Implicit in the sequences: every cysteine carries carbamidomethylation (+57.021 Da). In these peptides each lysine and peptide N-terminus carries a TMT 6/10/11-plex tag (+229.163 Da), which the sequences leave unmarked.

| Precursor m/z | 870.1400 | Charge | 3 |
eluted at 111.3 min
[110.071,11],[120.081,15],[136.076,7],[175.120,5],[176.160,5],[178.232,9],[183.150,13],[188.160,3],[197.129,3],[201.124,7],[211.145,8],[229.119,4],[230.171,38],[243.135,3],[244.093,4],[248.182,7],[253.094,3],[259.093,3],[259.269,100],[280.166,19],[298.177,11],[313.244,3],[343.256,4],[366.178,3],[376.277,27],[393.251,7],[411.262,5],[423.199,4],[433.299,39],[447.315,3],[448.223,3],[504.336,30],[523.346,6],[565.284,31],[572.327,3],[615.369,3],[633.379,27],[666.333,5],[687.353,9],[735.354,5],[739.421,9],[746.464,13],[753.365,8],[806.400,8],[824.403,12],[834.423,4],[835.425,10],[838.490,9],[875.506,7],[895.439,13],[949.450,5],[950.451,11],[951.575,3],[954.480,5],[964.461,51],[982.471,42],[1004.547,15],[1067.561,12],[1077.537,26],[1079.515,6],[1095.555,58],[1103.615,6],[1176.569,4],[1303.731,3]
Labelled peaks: 376.28 -> y(1); 433.30 -> y(2); 504.34 -> y(3); 633.38 -> y(4); 746.46 -> y(5); 875.51 -> y(6); 1004.55 -> y(7); 1103.62 -> y(8); 1303.73 -> y(10); 565.28 -> b(3); 666.33 -> b(4); 753.37 -> b(5); 824.40 -> b(6); 895.44 -> b(7); 982.47 -> b(8); 1095.56 -> b(9); 615.37 -> y(4)-18; 735.35 -> b(5)-18; 964.46 -> b(8)-18; 1077.54 -> b(9)-18; 954.48 -> a(8); 1067.56 -> a(9); 183.15 -> internal-IP-28; 201.12 -> internal-SI; 211.15 -> internal-IP; 229.12 -> internal-VE; 243.14 -> internal-EL; 259.09 -> internal-EE; 280.17 -> internal-SIP-18; 298.18 -> internal-SIP; 411.26 -> internal-SIPI; 136.08 -> imm(Y); 230.17 -> intact tag
Likeliest peptide: YGN[Deamidated]TSAASIPISLVEELEAGK (0.95)
Modifications: deamidation on N3
Chemical formula: C110[13C]8H192N24[15N]2O39
Cleavages seen: 16 of 20
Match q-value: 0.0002
Protein match: Beta-ketoacyl-[acyl-carrier-protein] synthase III 1 (fabHA, O34746)
Residues: 265-285
Species: Bacillus subtilis
Measured neutral mass: 2607.398 Da
Order taken from the database: Y1-N3, P10-I11, S12-L13

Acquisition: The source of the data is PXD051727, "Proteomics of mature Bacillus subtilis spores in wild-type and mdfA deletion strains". The sample is from Bacillus subtilis PY79. The enzyme used for digestion was trypsin. Source instrument: Orbitrap Fusion.